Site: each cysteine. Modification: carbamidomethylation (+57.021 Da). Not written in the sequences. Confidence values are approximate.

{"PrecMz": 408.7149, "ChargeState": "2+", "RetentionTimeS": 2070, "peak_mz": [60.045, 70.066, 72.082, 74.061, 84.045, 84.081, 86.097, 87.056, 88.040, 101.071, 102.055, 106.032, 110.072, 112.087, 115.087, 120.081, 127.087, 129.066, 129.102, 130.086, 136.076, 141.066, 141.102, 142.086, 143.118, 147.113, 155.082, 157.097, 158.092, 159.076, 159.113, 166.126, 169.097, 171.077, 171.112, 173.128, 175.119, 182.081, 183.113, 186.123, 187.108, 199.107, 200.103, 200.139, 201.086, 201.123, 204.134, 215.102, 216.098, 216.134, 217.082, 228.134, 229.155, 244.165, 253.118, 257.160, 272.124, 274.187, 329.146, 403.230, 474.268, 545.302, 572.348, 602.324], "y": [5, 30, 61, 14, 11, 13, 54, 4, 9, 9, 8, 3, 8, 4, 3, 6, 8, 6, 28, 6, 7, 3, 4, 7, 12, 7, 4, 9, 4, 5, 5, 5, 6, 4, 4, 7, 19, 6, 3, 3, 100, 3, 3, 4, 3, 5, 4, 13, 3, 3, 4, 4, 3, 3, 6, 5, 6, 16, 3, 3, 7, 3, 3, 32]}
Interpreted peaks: 175.119 y_1 | 274.187 y_2 | 403.230 y_3 | 474.268 y_4 | 545.302 y_5 | 602.324 y_6 | 215.102 b_2 | 272.124 b_3 | 158.092 y_1-17 | 257.160 y_2-17 | 88.040 a_1 | 187.108 a_2 | 101.071 internal GA-28 | 129.066 internal GA | 129.102 internal VG-28 | 157.097 internal VG | 200.103 internal GAA | 201.086 internal AE | 228.134 internal VGA | 329.146 internal GAAE | 72.082 V immonium | 84.045 E-18 immonium | 102.055 E immonium | 112.087 R-17 immonium
Peptide: DVGAAEVR (99%)
Modified residues: none | Bond coverage: 6 of 7 | Species: Danio rerio | Neutral mass: 815.415 Da | Order not fixed by the main ion series: D1-V2

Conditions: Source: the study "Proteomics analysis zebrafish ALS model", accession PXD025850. The sample originates from Danio rerio. The sample was digested using trypsin. Mass spectrometer used: Q Exactive.